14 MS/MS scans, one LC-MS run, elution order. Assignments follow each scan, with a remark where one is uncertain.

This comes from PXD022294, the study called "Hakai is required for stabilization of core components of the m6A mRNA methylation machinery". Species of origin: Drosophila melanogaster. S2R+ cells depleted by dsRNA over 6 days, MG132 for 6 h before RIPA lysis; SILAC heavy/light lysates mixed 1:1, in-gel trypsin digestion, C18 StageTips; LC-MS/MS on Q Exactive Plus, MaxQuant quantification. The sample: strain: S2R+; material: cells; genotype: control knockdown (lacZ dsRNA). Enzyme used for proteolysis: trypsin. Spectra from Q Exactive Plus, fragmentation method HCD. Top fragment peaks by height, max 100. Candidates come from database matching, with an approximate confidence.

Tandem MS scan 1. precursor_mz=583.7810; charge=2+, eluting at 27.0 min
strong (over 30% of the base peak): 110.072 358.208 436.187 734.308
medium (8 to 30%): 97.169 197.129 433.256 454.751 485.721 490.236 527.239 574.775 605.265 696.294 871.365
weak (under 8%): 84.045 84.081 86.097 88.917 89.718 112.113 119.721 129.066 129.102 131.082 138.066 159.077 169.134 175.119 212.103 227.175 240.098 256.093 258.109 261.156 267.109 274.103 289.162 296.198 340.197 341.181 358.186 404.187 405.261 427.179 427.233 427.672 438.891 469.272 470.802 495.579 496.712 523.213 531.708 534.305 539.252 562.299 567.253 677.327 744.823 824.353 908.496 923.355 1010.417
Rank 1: (+26)-LGVHEDSNNR
Reliability: 60%
Lower-ranked matches: none of these (confidence 40%)
Annotation: 84.045 [imm E-H2O], 86.097 [imm L/I], 110.072 [imm H], 112.113 [a_1], 169.134 [a_2], 175.119 [y_1], 197.129 [b_2], 267.109 [int(HE)], 289.162 [y_2], 296.198 [b_3], 405.261 [a_4], 427.179 [y_7-H2O²⁺], 427.672 [y_7-NH3²⁺], 433.256 [b_4], 436.187 [y_7²⁺], 485.721 [y_8²⁺], 490.236 [y_4], 534.305 [a_5], 562.299 [b_5], 574.775 [parent-H2O²⁺], 605.265 [y_5], 677.327 [b_6], 734.308 [y_6], 871.365 [y_7]

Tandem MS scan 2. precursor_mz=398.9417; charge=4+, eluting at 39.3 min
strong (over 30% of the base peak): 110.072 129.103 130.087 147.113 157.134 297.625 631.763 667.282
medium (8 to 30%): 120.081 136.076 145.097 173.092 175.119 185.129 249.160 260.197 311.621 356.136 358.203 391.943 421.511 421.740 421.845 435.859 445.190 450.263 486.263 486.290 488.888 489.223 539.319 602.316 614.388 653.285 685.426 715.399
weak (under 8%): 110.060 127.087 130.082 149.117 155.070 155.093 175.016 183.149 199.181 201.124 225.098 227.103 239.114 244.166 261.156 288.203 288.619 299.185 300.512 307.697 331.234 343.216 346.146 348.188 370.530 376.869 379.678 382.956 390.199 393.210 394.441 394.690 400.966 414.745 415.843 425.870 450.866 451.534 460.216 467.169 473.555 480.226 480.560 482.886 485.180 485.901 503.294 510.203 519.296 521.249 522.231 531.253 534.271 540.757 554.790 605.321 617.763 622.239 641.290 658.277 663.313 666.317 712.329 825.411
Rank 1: HW(diox)EHEERPEAIK
Reliability: 90%
Annotation: 110.072 [imm H], 129.103 [y_1-H2O], 130.087 [y_1-NH3], 147.113 [y_1], 260.197 [y_2], 311.621 [b_4²⁺], 331.234 [y_3], 346.146 [b_7³⁺], 356.136 [b_2], 394.441 [parent-H2O⁴⁺], 394.690 [parent-H2O⁴⁺ 13C], 421.511 [b_9³⁺], 421.740 [y_7²⁺], 421.845 [b_9³⁺ 13C], 445.190 [b_10³⁺], 467.169 [b_3-H2O], 482.886 [b_11³⁺], 485.180 [b_3], 485.901 [y_11³⁺], 486.263 [y_8²⁺], 510.203 [b_7-NH3²⁺], 539.319 [y_5-H2O], 554.790 [y_9²⁺], 622.239 [b_4], 631.763 [b_9²⁺], 658.277 [b_10-H2O²⁺], 667.282 [b_10²⁺]

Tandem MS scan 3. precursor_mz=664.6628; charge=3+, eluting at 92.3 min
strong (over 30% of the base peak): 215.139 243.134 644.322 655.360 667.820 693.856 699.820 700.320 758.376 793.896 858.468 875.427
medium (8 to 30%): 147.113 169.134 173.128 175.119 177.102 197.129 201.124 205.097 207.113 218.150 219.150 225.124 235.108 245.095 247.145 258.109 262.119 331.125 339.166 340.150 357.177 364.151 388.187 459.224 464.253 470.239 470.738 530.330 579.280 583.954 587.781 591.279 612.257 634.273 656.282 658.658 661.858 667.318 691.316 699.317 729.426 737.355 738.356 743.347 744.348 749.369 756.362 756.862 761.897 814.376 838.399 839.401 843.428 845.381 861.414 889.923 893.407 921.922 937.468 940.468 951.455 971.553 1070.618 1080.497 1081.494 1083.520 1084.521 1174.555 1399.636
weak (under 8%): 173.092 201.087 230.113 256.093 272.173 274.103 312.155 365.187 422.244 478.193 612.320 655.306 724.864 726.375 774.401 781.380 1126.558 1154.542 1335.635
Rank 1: Q(deam)LYAEVISNKHEDVM(ox)AK
Reliability: 90%
Annotation: 147.113 [y_1], 201.124 [y_2-NH3], 215.139 [a_2], 218.150 [y_2], 225.124 [b_2-H2O], 243.134 [b_2], 364.151 [int(YAE)], 365.187 [y_3], 388.187 [b_3-H2O], 459.224 [b_4-H2O], 464.253 [y_4], 579.280 [y_5], 583.954 [y_15³⁺], 587.781 [y_10²⁺], 612.320 [y_11-CH4SO²⁺], 644.322 [y_11²⁺], 658.658 [parent-H2O³⁺], 661.858 [y_12-CH4SO²⁺], 693.856 [y_12²⁺], 726.375 [y_13-CH4SO²⁺], 749.369 [y_13-H2O²⁺], 758.376 [y_13²⁺], 761.897 [y_14-CH4SO²⁺], 781.380 [y_7-CH4SO], 793.896 [y_14²⁺], 843.428 [y_15-CH4SO²⁺], 845.381 [y_7], 875.427 [y_15²⁺], 1174.555 [y_10]

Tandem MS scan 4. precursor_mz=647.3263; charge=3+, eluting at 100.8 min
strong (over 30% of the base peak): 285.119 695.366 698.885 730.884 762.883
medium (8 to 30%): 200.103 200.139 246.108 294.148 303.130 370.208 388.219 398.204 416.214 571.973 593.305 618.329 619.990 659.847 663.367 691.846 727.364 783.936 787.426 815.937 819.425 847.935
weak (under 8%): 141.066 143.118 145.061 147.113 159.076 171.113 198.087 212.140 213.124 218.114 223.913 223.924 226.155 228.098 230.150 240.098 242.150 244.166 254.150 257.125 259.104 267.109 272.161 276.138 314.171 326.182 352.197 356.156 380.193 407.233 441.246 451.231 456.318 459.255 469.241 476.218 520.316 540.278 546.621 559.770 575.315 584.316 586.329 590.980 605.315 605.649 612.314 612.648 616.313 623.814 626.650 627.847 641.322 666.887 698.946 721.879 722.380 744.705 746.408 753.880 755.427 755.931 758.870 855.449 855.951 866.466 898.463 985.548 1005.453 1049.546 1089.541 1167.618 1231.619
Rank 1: SGTGIAAM(diox)SVMRPELIM(ox)K
Reliability: 55%
Lower-ranked matches: SGTGIAAMSVM(diox)RPELIM(ox)K (confidence 35%)
The doubt is over which residue is modified.
Annotation (best match): 145.061 [b_2], 147.113 [y_1], 218.114 [a_3], 228.098 [b_3-H2O], 230.150 [y_2-CH4SO], 242.150 [int(GIA)], 246.108 [b_3], 254.150 [int(TGI-H2O)], 272.161 [int(TGI)], 276.138 [y_2-H2O], 285.119 [b_4-H2O], 294.148 [y_2], 303.130 [b_4], 388.219 [a_5], 398.204 [b_5-H2O], 407.233 [y_3], 416.214 [b_5], 456.318 [y_4-CH4SO], 469.241 [b_6-H2O], 520.316 [y_4], 540.278 [b_7-H2O], 641.322 [parent-H2O³⁺], 659.847 [y_11-CH4SO²⁺], 691.846 [y_11²⁺], 695.366 [y_12-CH4SO²⁺], 727.364 [y_12²⁺], 730.884 [y_13-CH4SO²⁺], 746.408 [y_6], 753.880 [y_13-H2O²⁺], 762.883 [y_13²⁺], 787.426 [y_14-CH4SO²⁺], 815.937 [y_15-CH4SO²⁺], 819.425 [y_14²⁺], 847.935 [y_15²⁺], 898.463 [y_16²⁺]

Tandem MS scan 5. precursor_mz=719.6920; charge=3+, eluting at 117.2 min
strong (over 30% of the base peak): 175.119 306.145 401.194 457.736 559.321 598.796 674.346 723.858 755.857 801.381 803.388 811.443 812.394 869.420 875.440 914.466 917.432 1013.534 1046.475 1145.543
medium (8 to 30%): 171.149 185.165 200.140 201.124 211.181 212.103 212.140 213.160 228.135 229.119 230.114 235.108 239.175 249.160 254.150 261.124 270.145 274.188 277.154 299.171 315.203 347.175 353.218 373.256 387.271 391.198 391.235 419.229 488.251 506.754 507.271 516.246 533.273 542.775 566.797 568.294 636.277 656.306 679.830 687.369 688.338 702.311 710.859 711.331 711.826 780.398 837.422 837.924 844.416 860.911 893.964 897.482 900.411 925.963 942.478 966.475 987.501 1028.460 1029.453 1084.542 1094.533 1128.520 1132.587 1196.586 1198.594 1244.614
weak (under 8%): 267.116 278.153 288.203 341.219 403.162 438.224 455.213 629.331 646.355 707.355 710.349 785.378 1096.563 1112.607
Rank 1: AAYLNLAQDPSHPAM(ox)SLNAR selected as M+1
Reliability: 99%
Annotation: 175.119 [y_1], 278.153 [a_3], 299.171 [int(NLA)], 306.145 [b_3], 341.219 [int(LNL)], 391.198 [int(YLN)], 391.235 [a_4], 403.162 [int(PAM(ox)S)], 419.229 [b_4], 438.224 [y_8²⁺], 506.754 [y_9²⁺], 516.246 [b_5-NH3], 533.273 [b_5], 566.797 [y_11-CH4SO²⁺], 598.796 [y_11²⁺], 629.331 [b_6-NH3], 646.355 [b_6], 656.306 [y_12²⁺], 707.355 [y_6], 711.331 [y_13-H2O²⁺], 711.826 [y_13-NH3²⁺], 723.858 [y_14-CH4SO²⁺], 755.857 [y_14²⁺], 780.398 [y_15-CH4SO²⁺], 803.388 [y_15-H2O²⁺], 811.443 [y_8-CH4SO], 812.394 [y_15²⁺], 837.422 [y_16-CH4SO²⁺], 837.924 [y_16-CH4SO²⁺ 13C], 860.911 [y_16-NH3²⁺], 869.420 [y_16²⁺], 875.440 [y_8], 893.964 [y_17-CH4SO²⁺], 925.963 [y_17²⁺], 942.478 [b_9-H2O], 1132.587 [y_11-CH4SO], 1196.586 [y_11]

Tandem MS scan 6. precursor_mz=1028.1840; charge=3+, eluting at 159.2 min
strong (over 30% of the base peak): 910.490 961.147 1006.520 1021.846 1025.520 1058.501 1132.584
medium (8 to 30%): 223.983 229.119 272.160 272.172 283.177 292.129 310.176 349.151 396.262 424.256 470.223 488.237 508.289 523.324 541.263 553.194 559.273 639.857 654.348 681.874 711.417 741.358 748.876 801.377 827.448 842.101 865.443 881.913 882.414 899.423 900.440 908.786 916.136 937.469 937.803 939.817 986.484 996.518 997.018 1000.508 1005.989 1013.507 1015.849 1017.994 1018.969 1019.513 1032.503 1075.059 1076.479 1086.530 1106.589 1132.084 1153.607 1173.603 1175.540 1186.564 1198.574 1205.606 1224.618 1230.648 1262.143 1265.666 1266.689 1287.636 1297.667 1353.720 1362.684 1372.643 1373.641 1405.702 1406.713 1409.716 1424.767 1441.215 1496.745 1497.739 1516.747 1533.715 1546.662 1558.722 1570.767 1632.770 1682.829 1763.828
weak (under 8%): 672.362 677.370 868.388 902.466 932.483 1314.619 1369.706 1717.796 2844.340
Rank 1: TVASEALM(ox)NVGHTATASASLKDPLTSTTYK selected as M+1
Reliability: 99%
Annotation: 272.160 [b_3], 310.176 [y_2], 470.223 [b_5-H2O], 488.237 [b_5], 541.263 [b_6-H2O], 559.273 [b_6], 654.348 [b_7-H2O], 672.362 [b_7], 677.370 [y_12²⁺], 741.358 [b_15-H2O²⁺], 801.377 [b_8-H2O], 899.423 [b_19-H2O²⁺], 910.490 [y_8], 937.469 [y_27³⁺], 937.803 [y_27³⁺ 13C], 961.147 [y_28³⁺], 997.018 [y_19²⁺], 1006.520 [parent-CH4SO³⁺], 1021.846 [parent-H2O³⁺], 1025.520 [y_9], 1032.503 [b_10], 1075.059 [y_21²⁺], 1086.530 [b_22²⁺], 1132.084 [y_22²⁺], 1132.584 [y_22²⁺ 13C], 1153.607 [y_10], 1173.603 [y_23-CH4SO²⁺], 1205.606 [y_23²⁺], 1262.143 [y_24²⁺], 1265.666 [y_25-CH4SO²⁺], 1266.689 [y_11], 1297.667 [y_25²⁺], 1353.720 [y_12], 1405.702 [y_27²⁺], 1424.767 [y_13], 1441.215 [y_28²⁺], 1570.767 [b_16]

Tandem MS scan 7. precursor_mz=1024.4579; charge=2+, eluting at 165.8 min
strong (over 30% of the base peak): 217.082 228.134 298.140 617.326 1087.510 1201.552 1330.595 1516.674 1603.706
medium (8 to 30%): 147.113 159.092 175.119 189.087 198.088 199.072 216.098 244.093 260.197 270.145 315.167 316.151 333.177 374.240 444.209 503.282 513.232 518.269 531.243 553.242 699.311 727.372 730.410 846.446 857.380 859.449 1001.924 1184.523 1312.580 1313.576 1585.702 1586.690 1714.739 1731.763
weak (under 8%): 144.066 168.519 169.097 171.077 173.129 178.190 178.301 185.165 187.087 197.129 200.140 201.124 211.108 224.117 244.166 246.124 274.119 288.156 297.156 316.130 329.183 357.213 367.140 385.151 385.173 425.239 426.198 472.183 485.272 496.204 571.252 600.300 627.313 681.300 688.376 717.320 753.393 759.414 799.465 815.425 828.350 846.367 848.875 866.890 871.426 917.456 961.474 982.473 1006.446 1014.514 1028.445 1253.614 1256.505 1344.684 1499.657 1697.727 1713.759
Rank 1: DTVQSWENC(nem)ELNENLK selected as M+1
Reliability: 99%
Annotation: 147.113 [y_1], 159.092 [imm W], 173.129 [int(TV-CO)], 189.087 [a_2], 198.088 [int(QS-H2O)], 199.072 [b_2-H2O], 200.140 [int(VQ-CO)], 201.124 [int(TV)], 216.098 [int(QS)], 217.082 [b_2], 228.134 [int(VQ)], 244.093 [int(EN)], 246.124 [int(SW-CO)], 260.197 [y_2], 274.119 [int(SW)], 288.156 [a_3], 297.156 [int(VQS-H2O)], 298.140 [b_3-H2O], 315.167 [int(VQS)], 316.130 [int(WE)], 316.151 [b_3], 329.183 [int(TVQ)], 357.213 [y_3-NH3], 374.240 [y_3], 426.198 [b_4-H2O], 444.209 [b_4], 485.272 [y_4-H2O], 503.282 [y_4], 513.232 [b_5-H2O], 531.243 [b_5], 600.300 [y_5-NH3], 617.326 [y_5], 699.311 [b_6-H2O], 717.320 [b_6], 730.410 [y_6], 828.350 [b_7-H2O], 846.367 [b_7], 857.380 [y_13-H2O²⁺], 859.449 [y_7], 1087.510 [y_8], 1184.523 [y_9-NH3], 1201.552 [y_9], 1312.580 [y_10-H2O], 1313.576 [y_10-NH3], 1330.595 [y_10], 1499.657 [y_11-NH3], 1516.674 [y_11], 1585.702 [y_12-H2O], 1586.690 [y_12-NH3], 1603.706 [y_12], 1713.759 [y_13-H2O], 1714.739 [y_13-NH3], 1731.763 [y_13]

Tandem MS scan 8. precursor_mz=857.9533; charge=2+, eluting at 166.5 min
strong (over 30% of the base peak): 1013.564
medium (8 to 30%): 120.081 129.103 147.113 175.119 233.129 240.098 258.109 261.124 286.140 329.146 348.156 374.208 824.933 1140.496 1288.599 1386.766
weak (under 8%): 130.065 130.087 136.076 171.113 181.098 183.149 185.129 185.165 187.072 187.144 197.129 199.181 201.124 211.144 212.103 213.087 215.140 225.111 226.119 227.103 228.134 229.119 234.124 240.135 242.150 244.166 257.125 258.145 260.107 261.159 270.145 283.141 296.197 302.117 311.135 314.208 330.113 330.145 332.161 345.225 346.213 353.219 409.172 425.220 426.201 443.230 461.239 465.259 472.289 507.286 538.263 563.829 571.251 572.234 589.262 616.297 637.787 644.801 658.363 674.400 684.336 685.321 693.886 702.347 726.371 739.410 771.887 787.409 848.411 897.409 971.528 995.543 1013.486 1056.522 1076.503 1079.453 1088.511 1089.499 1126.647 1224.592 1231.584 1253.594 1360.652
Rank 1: (ac)-TNAPYIPIETTPISR
Reliability: 65%
Lower-ranked matches: none of these (confidence 35%)
Annotation: 136.076 [imm Y], 175.119 [y_1], 240.098 [b_2-H2O], 258.109 [b_2], 283.141 [int(NAP)], 311.135 [b_3-H2O], 329.146 [b_3], 332.161 [int(APY)], 374.208 [int(PYI)], 409.172 [b_4-NH3], 426.201 [b_4], 472.289 [y_4], 507.286 [y_9²⁺], 563.829 [y_10²⁺], 571.251 [b_5-H2O], 572.234 [b_5-NH3], 589.262 [b_5], 684.336 [b_6-H2O], 685.321 [b_6-NH3], 693.886 [y_12²⁺], 702.347 [b_6], 1013.564 [y_9], 1126.647 [y_10], 1386.766 [y_12]

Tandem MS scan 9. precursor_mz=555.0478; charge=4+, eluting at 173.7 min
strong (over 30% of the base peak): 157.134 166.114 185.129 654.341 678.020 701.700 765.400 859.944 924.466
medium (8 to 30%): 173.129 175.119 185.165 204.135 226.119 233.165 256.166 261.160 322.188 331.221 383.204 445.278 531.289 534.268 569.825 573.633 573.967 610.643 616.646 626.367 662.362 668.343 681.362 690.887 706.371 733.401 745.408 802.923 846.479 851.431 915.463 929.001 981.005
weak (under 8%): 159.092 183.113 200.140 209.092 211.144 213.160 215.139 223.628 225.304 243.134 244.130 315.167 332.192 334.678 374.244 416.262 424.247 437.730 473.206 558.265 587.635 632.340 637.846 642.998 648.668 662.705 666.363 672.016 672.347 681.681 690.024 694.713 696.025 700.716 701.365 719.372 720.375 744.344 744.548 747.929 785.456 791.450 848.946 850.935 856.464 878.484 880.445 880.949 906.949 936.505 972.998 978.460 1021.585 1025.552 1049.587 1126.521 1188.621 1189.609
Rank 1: LAALENDKSSLLSLWEDRR selected as M+1
Reliability: 99%
Annotation: 157.134 [a_2], 159.092 [imm W], 166.114 [y_2²⁺], 175.119 [y_1], 185.129 [b_2], 215.139 [int(LE-CO)], 223.628 [y_3²⁺], 243.134 [int(LE)], 244.130 [int(DK)], 256.166 [b_3], 331.221 [y_2], 437.730 [y_6²⁺], 558.265 [y_4-NH3], 573.633 [y_14³⁺], 573.967 [y_14³⁺ 13C], 616.646 [y_15³⁺], 637.846 [y_10²⁺], 654.341 [y_16³⁺], 678.020 [y_17³⁺], 681.362 [y_11²⁺], 701.700 [y_18³⁺], 744.344 [y_5-NH3], 745.408 [y_12²⁺], 802.923 [y_13²⁺], 850.935 [y_14-H2O²⁺], 851.431 [y_14-NH3²⁺], 859.944 [y_14²⁺], 915.463 [y_15-H2O²⁺], 924.466 [y_15²⁺], 981.005 [y_16²⁺]

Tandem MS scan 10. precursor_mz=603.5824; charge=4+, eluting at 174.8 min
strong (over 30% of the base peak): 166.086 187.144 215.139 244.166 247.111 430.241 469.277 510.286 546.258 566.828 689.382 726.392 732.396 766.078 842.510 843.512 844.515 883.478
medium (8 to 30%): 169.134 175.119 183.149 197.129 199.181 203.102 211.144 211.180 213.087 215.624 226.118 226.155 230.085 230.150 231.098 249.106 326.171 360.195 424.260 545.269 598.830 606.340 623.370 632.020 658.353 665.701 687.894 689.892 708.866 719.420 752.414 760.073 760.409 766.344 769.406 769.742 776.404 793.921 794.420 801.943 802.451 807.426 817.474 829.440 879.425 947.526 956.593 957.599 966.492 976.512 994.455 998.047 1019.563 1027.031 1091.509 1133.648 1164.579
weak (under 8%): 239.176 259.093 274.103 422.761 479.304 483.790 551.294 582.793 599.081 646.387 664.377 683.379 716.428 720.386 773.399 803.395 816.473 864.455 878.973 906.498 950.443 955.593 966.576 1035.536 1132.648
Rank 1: LTEATKYVEELLGDKLHPQPK selected as M+2
Reliability: 99%
Annotation: 187.144 [a_2], 197.129 [b_2-H2O], 215.139 [b_2], 226.155 [y_2-H2O], 244.166 [y_2], 326.171 [b_3-H2O], 424.260 [y_7²⁺], 469.277 [y_4], 510.286 [y_9²⁺], 566.828 [y_10²⁺], 582.793 [b_10²⁺], 598.830 [parent-NH3⁴⁺], 599.081 [parent-NH3⁴⁺ 13C], 606.340 [y_5], 623.370 [y_11²⁺], 632.020 [y_16³⁺], 665.701 [y_17³⁺], 687.894 [y_12²⁺], 689.382 [y_18³⁺], 719.420 [y_6], 732.396 [y_19³⁺], 752.414 [y_13²⁺], 766.078 [y_20³⁺], 801.943 [y_14²⁺], 802.451 [y_14²⁺ 13C], 807.426 [b_7], 883.478 [y_15²⁺], 906.498 [b_8], 947.526 [y_16²⁺], 998.047 [y_17²⁺], 1019.563 [y_9], 1035.536 [b_9], 1132.648 [y_10], 1133.648 [y_10 13C], 1164.579 [b_10]

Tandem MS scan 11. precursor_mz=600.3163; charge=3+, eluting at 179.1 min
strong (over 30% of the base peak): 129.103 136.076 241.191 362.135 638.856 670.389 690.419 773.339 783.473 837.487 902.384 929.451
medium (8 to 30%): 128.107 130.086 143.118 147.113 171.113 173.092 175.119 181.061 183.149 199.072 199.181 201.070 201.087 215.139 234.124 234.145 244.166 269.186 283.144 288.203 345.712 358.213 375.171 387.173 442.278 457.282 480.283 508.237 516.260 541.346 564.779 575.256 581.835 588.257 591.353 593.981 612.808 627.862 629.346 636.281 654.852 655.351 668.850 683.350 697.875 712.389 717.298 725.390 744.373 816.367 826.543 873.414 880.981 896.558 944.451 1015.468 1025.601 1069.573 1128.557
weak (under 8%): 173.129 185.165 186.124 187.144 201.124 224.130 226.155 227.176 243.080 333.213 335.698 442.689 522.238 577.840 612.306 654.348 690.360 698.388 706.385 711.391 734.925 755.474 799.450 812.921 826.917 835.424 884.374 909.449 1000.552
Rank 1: RLTAVELLEHNFC(nem)K selected as M+1
Reliability: 99%
Annotation: 129.103 [y_1-H2O], 130.086 [y_1-NH3], 147.113 [y_1], 186.124 [b_3²⁺], 335.698 [b_6²⁺], 375.171 [y_2], 387.173 [y_5²⁺], 442.278 [b_4], 442.689 [y_6-H2O²⁺], 508.237 [y_7²⁺], 522.238 [y_3], 541.346 [b_5], 564.779 [y_8²⁺], 581.835 [b_10²⁺], 593.981 [parent-H2O³⁺], 636.281 [y_4], 638.856 [b_11²⁺], 670.389 [b_6], 712.389 [b_12²⁺], 755.474 [a_7], 773.339 [y_5], 783.473 [b_7], 884.374 [y_6-H2O], 896.558 [b_8], 902.384 [y_6], 1015.468 [y_7], 1025.601 [b_9], 1128.557 [y_8]

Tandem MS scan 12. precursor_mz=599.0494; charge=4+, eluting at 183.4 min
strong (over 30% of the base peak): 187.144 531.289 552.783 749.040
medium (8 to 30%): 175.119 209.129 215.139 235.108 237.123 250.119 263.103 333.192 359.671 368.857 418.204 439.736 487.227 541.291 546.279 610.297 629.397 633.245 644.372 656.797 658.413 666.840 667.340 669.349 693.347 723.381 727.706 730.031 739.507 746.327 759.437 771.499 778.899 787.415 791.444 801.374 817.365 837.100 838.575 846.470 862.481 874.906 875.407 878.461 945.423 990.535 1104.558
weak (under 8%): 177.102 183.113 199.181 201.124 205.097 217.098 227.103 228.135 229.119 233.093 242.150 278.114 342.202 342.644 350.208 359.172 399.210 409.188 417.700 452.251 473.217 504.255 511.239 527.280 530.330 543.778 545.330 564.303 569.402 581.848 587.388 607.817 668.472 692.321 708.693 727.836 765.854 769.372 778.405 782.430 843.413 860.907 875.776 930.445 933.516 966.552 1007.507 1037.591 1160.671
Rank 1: NYAHM(ox)IAQLLDPEGKFFSHR selected as M+3
Reliability: 95%
Annotation: 175.119 [y_1], 250.119 [a_2], 278.114 [b_2], 333.192 [int(GKF)], 342.202 [int(LLD)], 368.857 [y_9³⁺], 399.210 [y_3], 409.188 [b_7²⁺], 439.736 [y_7²⁺], 473.217 [b_8²⁺], 504.255 [y_8²⁺], 543.778 [y_9-H2O²⁺], 546.279 [y_4], 552.783 [y_9²⁺], 610.297 [y_10²⁺], 633.245 [b_5], 666.840 [y_11²⁺], 667.340 [y_11²⁺ 13C], 693.347 [y_5], 723.381 [y_12²⁺], 746.327 [b_6], 778.405 [y_13-H2O²⁺], 778.899 [y_13-NH3²⁺], 787.415 [y_13²⁺], 817.365 [b_7], 878.461 [y_7], 945.423 [b_8], 1007.507 [y_8], 1104.558 [y_9]

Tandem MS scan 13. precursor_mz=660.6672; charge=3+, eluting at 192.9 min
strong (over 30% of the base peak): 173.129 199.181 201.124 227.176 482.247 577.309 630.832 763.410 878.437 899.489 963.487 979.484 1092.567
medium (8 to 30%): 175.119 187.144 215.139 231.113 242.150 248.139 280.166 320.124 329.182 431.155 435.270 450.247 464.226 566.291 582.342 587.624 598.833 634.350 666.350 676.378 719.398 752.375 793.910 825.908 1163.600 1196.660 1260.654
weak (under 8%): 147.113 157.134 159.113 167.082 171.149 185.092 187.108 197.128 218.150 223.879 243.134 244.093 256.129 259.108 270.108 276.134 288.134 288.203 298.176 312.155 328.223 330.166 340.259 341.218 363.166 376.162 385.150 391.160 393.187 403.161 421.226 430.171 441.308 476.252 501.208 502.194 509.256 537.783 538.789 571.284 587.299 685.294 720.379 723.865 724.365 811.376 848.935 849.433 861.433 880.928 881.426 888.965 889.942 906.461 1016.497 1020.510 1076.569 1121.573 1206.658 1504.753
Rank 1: SLQFGDAPSLPM(ox)HFFLR selected as M+1
Reliability: 99%
Annotation: 173.129 [a_2], 175.119 [y_1], 201.124 [b_2], 244.093 [int(GDA)], 256.129 [int(APS)], 280.166 [int(PSL-H2O)], 288.203 [y_2], 298.176 [int(PSL)], 312.155 [b_3-NH3], 320.124 [int(FGD)], 329.182 [b_3], 391.160 [int(FGDA)], 435.270 [y_3], 450.247 [y_7-CH4SO²⁺], 476.252 [b_4], 482.247 [y_7²⁺], 538.789 [y_8²⁺], 582.342 [y_4], 598.833 [y_10-CH4SO²⁺], 630.832 [y_10²⁺], 634.350 [y_11-CH4SO²⁺], 666.350 [y_11²⁺], 719.398 [y_5], 720.379 [y_13-CH4SO²⁺], 723.865 [y_12²⁺], 724.365 [y_12²⁺ 13C], 752.375 [y_13²⁺], 793.910 [y_14-CH4SO²⁺], 825.908 [y_14²⁺], 880.928 [y_15-H2O²⁺], 881.426 [y_15-NH3²⁺], 889.942 [y_15²⁺], 899.489 [y_7-CH4SO], 963.487 [y_7], 1016.497 [b_10], 1076.569 [y_8], 1163.600 [y_9], 1196.660 [y_10-CH4SO], 1260.654 [y_10]

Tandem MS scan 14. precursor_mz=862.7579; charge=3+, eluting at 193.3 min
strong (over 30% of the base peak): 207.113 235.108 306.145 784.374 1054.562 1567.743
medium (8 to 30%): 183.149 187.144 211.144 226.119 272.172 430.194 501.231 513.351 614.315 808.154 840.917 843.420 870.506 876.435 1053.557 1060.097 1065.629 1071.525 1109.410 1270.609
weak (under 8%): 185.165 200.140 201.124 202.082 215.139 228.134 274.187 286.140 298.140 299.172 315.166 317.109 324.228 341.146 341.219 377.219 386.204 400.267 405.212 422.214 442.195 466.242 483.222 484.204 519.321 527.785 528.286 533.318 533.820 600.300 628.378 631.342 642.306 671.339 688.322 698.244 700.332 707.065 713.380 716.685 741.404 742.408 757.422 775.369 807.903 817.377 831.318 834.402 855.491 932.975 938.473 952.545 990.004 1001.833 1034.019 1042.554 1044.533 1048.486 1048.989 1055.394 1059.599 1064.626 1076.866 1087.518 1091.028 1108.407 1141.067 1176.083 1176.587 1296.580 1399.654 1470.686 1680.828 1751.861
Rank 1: SFAVDSNIAIPAEC(nem)GDIEDLKPR selected as M+1
Reliability: 99%
Annotation: 183.149 [int(IP-CO)], 200.140 [int(NI-CO)], 202.082 [int(SN)], 207.113 [a_2], 211.144 [int(IP)], 228.134 [int(NI)], 235.108 [b_2], 272.172 [y_2], 286.140 [int(AVD)], 298.140 [int(PAE)], 299.172 [int(NIA)], 306.145 [b_3], 315.166 [int(SNI)], 317.109 [int(DSN)], 377.219 [a_4], 386.204 [int(SNIA)], 400.267 [y_3], 405.212 [b_4], 430.194 [int(DSNI)], 513.351 [y_4], 628.378 [y_5], 698.244 [int(PAEC(nem)GD)], 700.332 [y_11²⁺], 757.422 [y_6], 775.369 [y_13-H2O²⁺], 784.374 [y_13²⁺], 817.377 [b_8-NH3], 834.402 [b_8], 840.917 [y_14²⁺], 870.506 [y_7], 876.435 [y_15²⁺], 932.975 [y_16²⁺], 990.004 [y_17²⁺], 1042.554 [y_9], 1091.028 [y_19²⁺], 1176.083 [y_21²⁺], 1176.587 [y_21²⁺ 13C], 1270.609 [y_10], 1399.654 [y_11], 1470.686 [y_12], 1567.743 [y_13], 1680.828 [y_14], 1751.861 [y_15]